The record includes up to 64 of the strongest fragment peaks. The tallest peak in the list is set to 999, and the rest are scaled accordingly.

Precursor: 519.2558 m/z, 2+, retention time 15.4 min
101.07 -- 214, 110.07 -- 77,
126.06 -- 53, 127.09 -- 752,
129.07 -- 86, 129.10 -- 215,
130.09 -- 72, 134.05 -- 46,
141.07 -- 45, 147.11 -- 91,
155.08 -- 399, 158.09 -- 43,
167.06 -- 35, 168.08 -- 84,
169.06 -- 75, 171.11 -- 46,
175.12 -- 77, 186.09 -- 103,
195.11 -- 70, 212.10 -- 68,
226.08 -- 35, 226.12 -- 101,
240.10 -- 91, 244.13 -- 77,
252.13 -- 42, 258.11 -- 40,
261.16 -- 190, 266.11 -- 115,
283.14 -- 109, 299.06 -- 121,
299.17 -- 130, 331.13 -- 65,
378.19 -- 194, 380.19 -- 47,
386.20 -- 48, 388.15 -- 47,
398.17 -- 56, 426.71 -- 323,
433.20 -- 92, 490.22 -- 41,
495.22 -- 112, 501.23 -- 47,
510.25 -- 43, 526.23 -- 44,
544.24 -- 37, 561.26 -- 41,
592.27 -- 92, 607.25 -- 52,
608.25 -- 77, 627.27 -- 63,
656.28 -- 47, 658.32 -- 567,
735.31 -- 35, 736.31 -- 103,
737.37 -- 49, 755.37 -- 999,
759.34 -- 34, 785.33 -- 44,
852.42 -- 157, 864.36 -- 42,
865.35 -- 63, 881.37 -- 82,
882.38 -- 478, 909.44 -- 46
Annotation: 755.37 -> y7; 127.09 -> GP-28 internal; 658.32 -> y6; 155.08 -> GP internal; 426.71 -> y8^2+; 129.10 -> y1-18; 101.07 -> a1; 378.19 -> y7^2+; 261.16 -> y2; 852.42 -> y8; 266.11 -> b3-17; 495.22 -> PPQGD internal; 283.14 -> b3; 186.09 -> b2; 226.12 -> PQ internal; 433.20 -> y4; 592.27 -> PPPQGD internal; 147.11 -> y1; 168.08 -> b2-18; 244.13 -> y2-17; 169.06 -> b2-17; 130.09 -> y1-17; 195.11 -> PP internal; 398.17 -> PQGD internal; 380.19 -> b4; 909.44 -> y9; 158.09 -> a2; 510.25 -> precursor-18^2+; 252.13 -> GPP internal; 561.26 -> y5; 544.24 -> y5-17; 759.34 -> b8-18
Likeliest peptide: QGPPPQGDNK
Posterior probability: 99%
PTMs: none; Chemical formula: C43H68N14O16; Calculated monoisotopic mass: 1036.4938 Da; Mass error: +3.2 ppm; Bond coverage: 8 of 9; From protein: Basic salivary proline-rich protein 2 (PRB2, P02812); Organism: Homo sapiens; Precursor neutral mass: 1036.497 Da; Stretches of unproven order: G7-D8

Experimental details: Source organism: Homo sapiens. The method of fragmentation was HCD.